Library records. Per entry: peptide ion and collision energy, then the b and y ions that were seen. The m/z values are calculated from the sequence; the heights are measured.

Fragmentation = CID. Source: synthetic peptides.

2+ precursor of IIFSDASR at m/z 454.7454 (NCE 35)
175.1190 1 y1
227.1754 41 b2
262.1510 1 y2
268.1272 1 y5^2+
333.1881 3 y3
341.6614 5 y6^2+
374.2438 6 b3
398.2034 1 y7^2+
448.2150 4 y4
461.2758 1 b4
535.2471 14 y5
576.3028 1 b5
647.3399 1 b6
682.3155 100 y6
734.3719 1 b7
795.3995 3 y7

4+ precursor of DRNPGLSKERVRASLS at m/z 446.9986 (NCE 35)
219.1339 1 y2
242.1192 2 b4^2+
263.4961 1 y7^3+
267.1557 1 y5^2+
270.6299 11 b5^2+
272.1353 3 b2
290.1594 1 b8^3+
306.1660 1 y3
306.5103 1 y8^3+
316.6899 1 y6^2+
327.1719 4 b6^2+
333.1736 4 b9^3+
349.2086 2 y9^3+
370.6879 3 b7^2+
377.2031 1 y4
378.2193 10 y10^3+
385.2073 9 b10^3+
386.1783 45 b3
394.7405 9 y7^2+
415.9140 7 y11^3+
418.2301 24 b11^3+
434.7354 38 b8^2+
434.9211 38 y12^3+
459.2618 7 y8^2+
467.2720 47 y13^3+
470.2638 1 b12^3+
483.2310 1 b4
493.9428 2 b13^3+
499.2567 1 b9^2+
505.2863 2 y14^3+
522.9535 21 b14^3+
523.3093 21 y9^2+
533.3042 2 y5
540.2525 41 b5
560.6482 37 b15^3+
566.8253 100 y10^2+
577.3073 5 b10^2+
623.3673 42 y11^2+
626.8415 2 b11^2+
632.3726 2 y6
651.8781 25 y12^2+
653.3365 11 b6
700.4044 2 y13^2+
704.8920 1 b12^2+
740.3686 1 b7
740.4106 1 b13^2+
788.4737 1 y7
835.4764 1 y15^2+
997.5061 1 b9
1045.6113 1 y9

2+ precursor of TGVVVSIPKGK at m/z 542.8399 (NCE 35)
159.0764 1 b2
204.1343 3 y2
258.1448 35 b3
271.6867 1 y5^2+
315.2027 1 y6^2+
332.2292 2 y3
357.2133 30 b4
364.7369 2 y7^2+
414.2711 16 y8^2+
429.2820 51 y4
441.2764 3 b9^2+
456.2816 17 b5
463.8053 11 y9^2+
492.3160 4 y10^2+
542.3661 1 y5
543.3137 1 b6
629.3981 100 y6
656.3978 4 b7
728.4665 92 y7
753.4505 1 b8
827.5349 57 y8
881.5455 1 b9
926.6033 2 y9
938.5670 2 b10
983.6248 1 y10

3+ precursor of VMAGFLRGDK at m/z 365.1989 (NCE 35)
147.1128 2 y1
160.0842 1 y3^2+
231.1162 13 b2
238.1348 1 y4^2+
262.1397 1 y2
302.1533 1 b3
319.1612 1 y3
359.1747 12 b4
368.2110 1 y6^2+
388.2178 6 b7^2+
396.7218 5 y7^2+
416.7285 1 b8^2+
432.2403 100 y8^2+
474.2420 2 b9^2+
475.2623 1 y4
497.7606 29 y9^2+
506.2432 1 b5
619.3272 1 b6
735.4148 1 y6

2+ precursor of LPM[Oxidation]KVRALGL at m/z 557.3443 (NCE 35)
189.1234 1 y2
211.1441 3 b2
265.1765 1 y5^2+
293.1751 1 b5^2+
302.2074 1 y3
314.7107 1 y6^2+
358.1795 4 b3
371.2256 1 b6^2+
373.2445 3 y4
378.7581 1 y7^2+
406.7442 14 b7^2+
452.2758 26 y8^2+
463.2862 25 b8^2+
486.2745 3 b4
491.7970 18 b9^2+
500.8022 100 y9^2+
529.3456 12 y5
585.3429 2 b5
628.4141 16 y6
741.4440 2 b6
756.5090 13 y7
812.4811 2 b7
903.5444 9 y8
925.5652 1 b8
982.5866 1 b9
1000.5972 1 y9

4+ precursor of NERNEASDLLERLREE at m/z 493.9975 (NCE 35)
148.0604 1 y1
200.6006 1 b3^2+
217.1057 1 y3^2+
234.8013 1 y5^3+
244.0928 2 b2
257.6221 1 b4^2+
273.6477 1 y4^2+
277.1030 1 y2
277.8155 1 y6^3+
315.5102 1 y7^3+
322.1433 7 b5^2+
351.6983 1 y5^2+
353.2049 1 y8^3+
357.6619 12 b6^2+
391.5472 1 y9^3+
400.1939 1 b3
401.1779 2 b7^2+
416.2196 2 y6^2+
420.5579 6 y10^3+
433.2041 1 y3
444.2369 3 y11^3+
458.6914 2 b8^2+
472.7616 15 y7^2+
476.5673 4 b12^3+
487.2511 1 y12^3+
514.2368 2 b4
514.2620 2 b13^3+
515.2334 1 b9^2+
525.2654 1 y13^3+
529.3036 1 y8^2+
546.2882 1 y4
566.2957 1 b14^3+
577.2991 25 y14^3+
586.8171 12 y9^2+
609.3099 3 b15^3+
620.3133 7 y15^3+
630.3331 100 y10^2+
636.2968 1 b11^2+
643.2794 5 b5
665.8517 11 y11^2+
702.3893 1 y5
714.3165 2 b6
714.3473 2 b12^2+
730.3730 1 y12^2+
787.3945 1 y13^2+
801.3486 1 b7
831.4319 1 y6
865.4450 1 y14^2+
916.3755 1 b8
944.5160 1 y7
1029.4596 1 b9
1172.6270 1 y9

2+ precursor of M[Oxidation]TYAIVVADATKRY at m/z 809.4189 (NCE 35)
249.0903 6 b2
338.1823 8 y2
412.1537 14 b3
462.2509 1 y8^2+
466.2773 8 y3
483.1908 23 b4
511.7851 4 y9^2+
567.3250 14 y4
568.3271 17 y10^2+
596.2748 19 b5
603.8457 7 y11^2+
638.3621 57 y5
685.3774 27 y12^2+
695.3433 19 b6
718.8820 44 b13^2+
735.9012 5 y13^2+
753.3890 36 y6
794.4117 7 b7
824.4261 63 y7
865.4488 5 b8
923.4945 80 y8
980.4758 11 b9
1022.5629 100 y9
1051.5128 3 b10
1135.6470 45 y10
1152.5605 2 b11
1206.6841 28 y11
1280.6555 1 b12
1369.7474 8 y12
1470.7952 1 y13

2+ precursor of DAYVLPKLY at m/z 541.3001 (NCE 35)
182.0812 3 y1
187.0713 2 b2
260.6601 1 y4^2+
295.1652 3 y2
317.2021 1 y5^2+
350.1347 48 b3
366.7364 1 y6^2+
394.2211 1 b7^2+
423.2602 2 y3
448.2680 33 y7^2+
449.2031 69 b4
483.7866 1 y8^2+
520.3130 81 y4
562.2871 48 b5
633.3970 100 y5
659.3399 1 b6
732.4655 67 y6
787.4349 3 b7
895.5287 7 y7
900.5189 9 b8
966.5659 1 y8

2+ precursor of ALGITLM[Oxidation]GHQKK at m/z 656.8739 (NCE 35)
185.1284 1 b2
242.1499 5 b3
275.2078 9 y2
355.2340 4 b4
403.2664 4 y3
429.2367 1 y7^2+
456.2816 3 b5
519.7737 5 b10^2+
540.3253 4 y4
564.8134 100 y10^2+
569.3657 11 b6
583.8212 13 b11^2+
597.3467 41 y5
621.3553 12 y11^2+
716.4011 24 b7
744.3821 2 y6
773.4226 1 b8
857.4662 3 y7
910.4815 2 b9
958.5139 3 y8
1038.5400 19 b10
1071.5979 5 y9
1128.6194 7 y10
1166.6350 13 b11

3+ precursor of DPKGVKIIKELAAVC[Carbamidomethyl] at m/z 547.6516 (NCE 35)
171.0946 1 b3^2+
179.0485 36 y1
213.0870 1 b2
249.1396 1 b5^2+
278.1169 12 y2
313.1870 1 b6^2+
341.1819 1 b3
349.1540 1 y3
369.7291 1 b7^2+
395.7100 1 y7^2+
398.2034 1 b4
420.1911 2 y4
426.2711 1 b8^2+
452.2520 1 y8^2+
490.3186 1 b9^2+
497.2718 4 b5
508.7941 1 y9^2+
533.2752 2 y5
554.8398 1 b10^2+
572.8416 1 y10^2+
611.3819 7 b11^2+
622.3758 2 y11^2+
625.3668 37 b6
646.9005 6 b12^2+
650.8865 7 y12^2+
662.3178 1 y6
682.4190 22 b13^2+
714.9340 2 y13^2+
731.9532 100 b14^2+
738.4509 1 b7
763.4604 1 y14^2+
790.4128 1 y7
851.5349 3 b8
903.4968 1 y8
979.6299 1 b9
1016.5809 1 y9
1108.6725 1 b10
1221.7566 1 b11
1292.7937 1 b12

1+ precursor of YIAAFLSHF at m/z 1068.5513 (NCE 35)
303.1452 4 y2
348.1918 3 b3
390.1772 25 y3
419.2289 5 b4
503.2613 25 y4
566.2973 17 b5
650.3297 25 y5
679.3813 15 b6
721.3668 27 y6
766.4134 13 b7
792.4039 36 y7
903.4723 100 b8
905.4880 3 y8

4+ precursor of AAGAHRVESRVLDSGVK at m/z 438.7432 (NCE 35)
143.0815 10 b2
147.1128 2 y1
200.1030 2 b3
246.1812 1 y2
271.1401 1 b4
282.6537 1 b6^2+
303.2027 1 y3
309.6765 1 y6^2+
320.8539 1 y9^3+
332.1879 1 b7^2+
359.2107 1 y7^2+
378.8757 1 b11^3+
390.2347 17 y4
396.7092 2 b8^2+
396.8909 2 y11^3+
408.1990 2 b5
416.5704 1 b12^3+
448.9247 5 y12^3+
454.9128 11 b13^3+
480.7773 13 y9^2+
483.9234 1 b14^3+
502.9306 5 b15^3+
505.2617 1 y5
545.2986 2 y10^2+
560.9762 100 y16^3+
564.3001 2 b6
567.8100 1 b11^2+
594.8328 2 y11^2+
618.3457 1 y6
663.3685 1 b7
681.8655 1 b13^2+
717.4141 1 y7
725.3815 1 b14^2+
741.4128 2 y13^2+
753.8922 17 b15^2+
776.9313 1 y14^2+
792.4111 1 b8
960.5472 1 y9